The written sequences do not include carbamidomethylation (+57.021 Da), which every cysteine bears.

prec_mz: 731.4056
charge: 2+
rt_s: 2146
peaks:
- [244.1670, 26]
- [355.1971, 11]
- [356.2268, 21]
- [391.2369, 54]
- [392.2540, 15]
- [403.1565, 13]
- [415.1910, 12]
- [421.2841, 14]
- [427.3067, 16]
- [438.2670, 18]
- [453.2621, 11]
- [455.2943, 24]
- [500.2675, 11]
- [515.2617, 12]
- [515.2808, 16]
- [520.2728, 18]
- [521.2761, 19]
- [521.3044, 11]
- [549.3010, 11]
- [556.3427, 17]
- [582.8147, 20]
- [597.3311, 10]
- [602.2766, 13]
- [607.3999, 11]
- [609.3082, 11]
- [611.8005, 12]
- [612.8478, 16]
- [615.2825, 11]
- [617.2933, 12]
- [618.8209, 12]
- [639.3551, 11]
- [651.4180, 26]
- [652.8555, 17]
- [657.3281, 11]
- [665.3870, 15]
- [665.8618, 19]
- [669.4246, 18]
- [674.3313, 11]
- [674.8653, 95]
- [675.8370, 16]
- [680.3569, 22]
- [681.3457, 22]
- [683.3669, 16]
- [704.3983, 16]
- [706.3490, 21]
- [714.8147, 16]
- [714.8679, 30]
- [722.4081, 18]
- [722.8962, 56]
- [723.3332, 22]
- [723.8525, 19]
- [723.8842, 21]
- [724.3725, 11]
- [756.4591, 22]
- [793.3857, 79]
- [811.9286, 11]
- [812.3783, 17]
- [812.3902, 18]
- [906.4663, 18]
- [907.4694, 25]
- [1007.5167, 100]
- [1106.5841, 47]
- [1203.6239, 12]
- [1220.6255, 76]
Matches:
1) LKNVTLSWEFPK, probability 0.99
PTMs: none | Error: -4.2 ppm | Explained intensity: 55% | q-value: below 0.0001 | Observed mass: 1460.797 Da | Stretches of unproven order: P11-K12
Peak assignments:
  244.1670 y2+
  356.2268 b3+
  391.2369 y3+
  403.1565 int(SWE)
  438.2670 b4-NH3+
  455.2943 b4+
  520.2728 y4+
  556.3427 b5+
  651.4180 b6-H2O+
  665.8618 y11-H2O++
  669.4246 b6+
  674.8653 y11++
  706.3490 y5+
  722.4081 precursor-H2O++
  722.8962 precursor-NH3++
  756.4591 b7+
  793.3857 y6+
  906.4663 y7+
  1007.5167 y8+
  1106.5841 y9+
  1220.6255 y10+

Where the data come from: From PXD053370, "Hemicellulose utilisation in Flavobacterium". Species of origin: Flavobacterium sp. F52. Experimental condition: strain: DSM2064 (UW101); material: whole cells; medium: minimal A medium with glucose. The proteins underwent trypsin digestion. The instrument used was Orbitrap Fusion.